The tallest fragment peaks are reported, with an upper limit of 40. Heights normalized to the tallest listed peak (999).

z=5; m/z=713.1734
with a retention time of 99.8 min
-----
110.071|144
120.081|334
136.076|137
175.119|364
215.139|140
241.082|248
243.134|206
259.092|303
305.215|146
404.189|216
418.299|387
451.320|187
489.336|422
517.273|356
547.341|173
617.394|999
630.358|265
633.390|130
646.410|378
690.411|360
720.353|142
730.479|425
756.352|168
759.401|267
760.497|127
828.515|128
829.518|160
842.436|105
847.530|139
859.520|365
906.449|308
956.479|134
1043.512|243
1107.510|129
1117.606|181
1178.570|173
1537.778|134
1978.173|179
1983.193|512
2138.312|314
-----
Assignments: 175.119 -> y1, 690.411 -> b4, 120.081 -> imm(F), 756.352 -> y6, 305.215 -> whole tag, 136.076 -> imm(Y), 1537.778 -> y10, 633.390 -> b3
Candidate: (tmtpro)-SLQGLGSAFADTSGIAMIADK(tmtpro)YPEEPER (confidence 60%); something unlisted (confidence 40%)
Measured neutral mass: 3560.831 Da

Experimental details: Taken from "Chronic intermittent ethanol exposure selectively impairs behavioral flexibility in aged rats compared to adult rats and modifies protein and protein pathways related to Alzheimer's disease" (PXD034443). organism=Rattus norvegicus. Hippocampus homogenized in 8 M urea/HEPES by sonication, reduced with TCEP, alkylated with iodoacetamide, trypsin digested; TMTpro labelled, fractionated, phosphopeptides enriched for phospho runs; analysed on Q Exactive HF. Digested with trypsin. Spectra were acquired on Q Exactive HF.